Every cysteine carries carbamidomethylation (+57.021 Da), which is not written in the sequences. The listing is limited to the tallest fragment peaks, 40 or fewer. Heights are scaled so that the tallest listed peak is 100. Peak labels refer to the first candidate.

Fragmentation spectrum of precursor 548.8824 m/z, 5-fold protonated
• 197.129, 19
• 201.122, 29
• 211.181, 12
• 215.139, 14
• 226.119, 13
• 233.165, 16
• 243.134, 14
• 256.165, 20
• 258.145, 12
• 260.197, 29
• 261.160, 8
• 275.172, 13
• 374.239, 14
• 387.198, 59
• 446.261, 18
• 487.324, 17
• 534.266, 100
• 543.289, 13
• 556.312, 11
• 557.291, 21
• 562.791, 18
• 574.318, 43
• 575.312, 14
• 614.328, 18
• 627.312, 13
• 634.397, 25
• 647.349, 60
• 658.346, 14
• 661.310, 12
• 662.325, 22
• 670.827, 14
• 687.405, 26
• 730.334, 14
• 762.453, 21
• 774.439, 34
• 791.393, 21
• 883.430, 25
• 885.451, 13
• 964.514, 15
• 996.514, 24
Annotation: y2 (260.197), y4 (446.261), y5 (574.318), y6 (687.405), y7 (774.439), b9++ (562.791), b10++ (627.312), b11++ (670.827), y5-H2O (556.312), y5-NH3 (557.291)
First choice: KKHELEMDLESLEAANQSLQADLK (strong, 90%)
Modified residues: none; Calculated monoisotopic mass: 2739.3749 Da; Error: +0.3 ppm; Intensity explained: 25%; Protein match: Unconventional myosin-XVIIIa (Myo18a, Q9JMH9); Location: 1896-1919; Protein's organism: Mus musculus; Order taken from the database: K1-L9, L12-Q17, A21-D22, L23-K24

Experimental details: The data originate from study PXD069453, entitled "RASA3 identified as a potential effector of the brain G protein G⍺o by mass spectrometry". The analysed material came from Mus musculus. The peptides result from digestion with trypsin. Spectra from Q Exactive Plus.